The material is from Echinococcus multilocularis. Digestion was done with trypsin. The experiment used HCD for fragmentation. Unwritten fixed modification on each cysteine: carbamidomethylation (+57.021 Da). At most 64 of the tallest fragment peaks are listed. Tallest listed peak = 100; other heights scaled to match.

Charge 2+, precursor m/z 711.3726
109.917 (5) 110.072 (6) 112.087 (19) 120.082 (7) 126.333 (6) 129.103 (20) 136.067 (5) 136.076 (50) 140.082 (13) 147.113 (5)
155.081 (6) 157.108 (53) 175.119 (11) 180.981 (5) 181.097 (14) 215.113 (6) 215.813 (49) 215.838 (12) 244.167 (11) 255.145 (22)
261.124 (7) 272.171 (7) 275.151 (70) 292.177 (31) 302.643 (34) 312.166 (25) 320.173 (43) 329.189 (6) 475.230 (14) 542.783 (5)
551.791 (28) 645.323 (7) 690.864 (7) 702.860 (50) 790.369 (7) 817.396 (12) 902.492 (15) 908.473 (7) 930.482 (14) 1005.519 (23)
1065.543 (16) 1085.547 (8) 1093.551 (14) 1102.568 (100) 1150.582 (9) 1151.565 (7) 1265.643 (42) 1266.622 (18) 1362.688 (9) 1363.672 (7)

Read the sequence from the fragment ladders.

A precursor at m/z 711.3726 with charge 2+ means a neutral mass of 1420.731 Da.

y ladder (C-terminus first), start = water + proton (19.018):
y1 175.119: +156.101 = R
y2 272.171: +97.052 = P
y3 329.189: +57.018 = G
y? 908.473: +579.284 = residues not identified by this step
y? 1005.519: +97.046 = P
y? 1102.568: +97.049 = P
y? 1265.643: +163.075 = Y
MH+ exceeds the last y ion by 156.09, corresponding to R

b series, reading in from the N-terminus, initial value a proton (1.007):
b2 320.173: +319.166 = a gap that may be R + Y (this step gives no order)
b? 645.323: +325.150 = residues not identified by this step
b? 817.396: +172.073 = a gap that may be A + T (this step gives no order)
b? 930.482: +113.086 = L/I
b? 1093.551: +163.069 = Y
b? 1150.582: +57.031 = G
Difference between MH+ less water and the last b ion: 253.15 = a gap that may be P + R (this step gives no order)

b 645.323 plus y 908.473 differs from the neutral mass plus two protons by 131.05 = M

That gives RYPPM[172.073]LYGPR; these steps do not settle the rest. L = Leu or Ile.

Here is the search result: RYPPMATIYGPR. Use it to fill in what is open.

172.073: AT, 172.085 by calculation
Its calculated mass is 1420.729 Da, and the precursor gives 1420.731.

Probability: 99%
Identified fragments: y10 (1102.568), y1-H2O (157.108), imm. Y (136.076), precursor-NH3(2+) (702.860), b2 (320.173), y11 (1265.643), a2 (292.177), y10(2+) (551.791), y3-NH3 (312.166), y9 (1005.519), y2-NH3 (255.145), imm. R-NH3 (112.087), a8 (902.492), y4-NH3 (475.230), b8 (930.482), b9 (1093.551), b7 (817.396), y1 (175.119), b10 (1150.582), y10-NH3 (1085.547), y2 (272.171), internal YP (261.124), y8 (908.473), b5 (645.323), y3 (329.189), internal GP (155.081), y10-H2O(2+) (542.783)